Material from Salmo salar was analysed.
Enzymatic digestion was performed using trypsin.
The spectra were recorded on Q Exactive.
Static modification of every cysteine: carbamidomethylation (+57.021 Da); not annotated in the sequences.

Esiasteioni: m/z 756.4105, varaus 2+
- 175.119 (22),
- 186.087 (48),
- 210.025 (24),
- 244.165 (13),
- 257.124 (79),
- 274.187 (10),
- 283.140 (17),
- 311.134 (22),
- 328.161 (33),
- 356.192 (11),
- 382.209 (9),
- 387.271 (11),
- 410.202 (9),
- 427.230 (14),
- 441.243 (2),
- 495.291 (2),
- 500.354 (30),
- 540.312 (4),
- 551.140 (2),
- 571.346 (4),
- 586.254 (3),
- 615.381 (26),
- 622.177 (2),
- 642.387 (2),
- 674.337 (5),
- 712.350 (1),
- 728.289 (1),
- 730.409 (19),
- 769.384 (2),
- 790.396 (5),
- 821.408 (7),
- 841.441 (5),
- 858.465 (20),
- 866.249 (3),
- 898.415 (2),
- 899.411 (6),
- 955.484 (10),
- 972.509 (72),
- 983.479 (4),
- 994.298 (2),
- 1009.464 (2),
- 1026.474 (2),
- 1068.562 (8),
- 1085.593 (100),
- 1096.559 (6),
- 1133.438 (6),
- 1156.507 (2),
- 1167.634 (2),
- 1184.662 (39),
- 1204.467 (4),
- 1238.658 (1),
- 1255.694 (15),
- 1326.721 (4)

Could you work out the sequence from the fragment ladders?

A precursor at m/z 756.4105 with charge 2+ means a neutral mass of 1510.806 Da.

y series, read from the C-terminus, starting from water plus a proton (19.018):
y1 175.119: +156.101 = R
y2 274.187: +99.068 = V
y3 387.271: +113.084 = L/I
y4 500.354: +113.083 = L/I
y5 615.381: +115.027 = D
y6 730.409: +115.028 = D
y7 858.465: +128.056 = Q
y8 972.509: +114.044 = N
y9 1085.593: +113.084 = L/I
y10 1184.662: +99.069 = V
y11 1255.694: +71.032 = A
Going from the last y ion to the whole peptide (MH+): 256.12 = perhaps Q + Q

b ions, from the N-terminus, starting at a proton (1.007):
b2 186.087: +185.080 = a mass that would fit A + N, or G + Q
b3 257.124: +71.037 = A
b4 328.161: +71.037 = A
b5 427.230: +99.069 = V
b6 540.312: +113.082 = L/I

So far the sequence reads [gap 185.080]AAVLNQDDLLVR, with masses in place of the unread parts. I and L are not distinguished.

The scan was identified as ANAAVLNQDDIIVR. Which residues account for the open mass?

Gap 185.080 -> AN (185.080)
Peptide mass: 1510.810 Da (calculated).

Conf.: 0.99
Matched peaks: 175.119 (y1); 186.087 (b2); 257.124 (b3); 274.187 (y2); 311.134 (b4-NH3); 328.161 (b4); 356.192 (internal-LNQ); 387.271 (y3); 410.202 (b5-NH3); 427.230 (b5); 500.354 (y4); 540.312 (b6); 615.381 (y5); 730.409 (y6); 841.441 (y7-NH3); 858.465 (y7); 955.484 (y8-NH3); 972.509 (y8); 1068.562 (y9-NH3); 1085.593 (y9); 1167.634 (y10-NH3); 1184.662 (y10); 1255.694 (y11)